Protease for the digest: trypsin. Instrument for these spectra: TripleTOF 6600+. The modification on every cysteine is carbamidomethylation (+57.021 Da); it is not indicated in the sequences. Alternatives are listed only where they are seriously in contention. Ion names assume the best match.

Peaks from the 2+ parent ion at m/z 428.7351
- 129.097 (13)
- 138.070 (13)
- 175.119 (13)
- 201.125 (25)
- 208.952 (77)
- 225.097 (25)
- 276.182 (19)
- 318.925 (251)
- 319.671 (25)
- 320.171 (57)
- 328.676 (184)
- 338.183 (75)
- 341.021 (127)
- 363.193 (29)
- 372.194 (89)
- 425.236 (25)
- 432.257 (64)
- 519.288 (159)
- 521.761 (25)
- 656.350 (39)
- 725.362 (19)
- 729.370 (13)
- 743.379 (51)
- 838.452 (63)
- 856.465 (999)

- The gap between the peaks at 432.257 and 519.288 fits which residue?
  Measured gap 87.031 versus residue mass 87.032: a match to serine (S).

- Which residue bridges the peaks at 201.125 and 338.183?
  The step is 137.058; histidine (H) has residue mass 137.059 and matches it.

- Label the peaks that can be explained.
  175.119 y1 | 201.125 b2 | 319.671 y6-H2O++ | 320.171 b3-H2O | 328.676 y6++ | 338.183 b3 | 363.193 y7-H2O++ | 372.194 y7++ | 432.257 y4 | 519.288 y5 | 656.350 y6 | 725.362 y7-H2O | 743.379 y7 | 856.465 precursor

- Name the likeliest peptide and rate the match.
  ISHSVASR
Reliability: 99%
Runners-up: none

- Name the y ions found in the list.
  y1, y4, y5, y6 and y7.

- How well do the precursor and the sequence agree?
  The deviation from the calculated m/z of 428.7354 is -0.7 ppm.

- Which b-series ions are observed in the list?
  b2 and b3.